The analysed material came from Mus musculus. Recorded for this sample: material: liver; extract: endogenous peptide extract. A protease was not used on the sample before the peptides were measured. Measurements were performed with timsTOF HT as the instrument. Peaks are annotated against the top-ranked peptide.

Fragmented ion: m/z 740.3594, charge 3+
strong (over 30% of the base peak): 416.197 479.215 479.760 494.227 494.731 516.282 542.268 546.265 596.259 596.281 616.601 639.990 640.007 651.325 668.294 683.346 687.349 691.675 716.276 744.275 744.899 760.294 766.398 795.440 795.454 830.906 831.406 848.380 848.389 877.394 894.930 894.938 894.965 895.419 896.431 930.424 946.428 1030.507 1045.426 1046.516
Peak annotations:
479.760 y7++
494.227 b10-H2O++
542.268 b5-H2O
651.325 y12++
795.440 y6
894.930 y17++
1045.426 b11-NH3
Rank 1: SSQKEESAASGGAAYSKRYLE
Probability correct: 60%
Observed mass: 2218.056 Da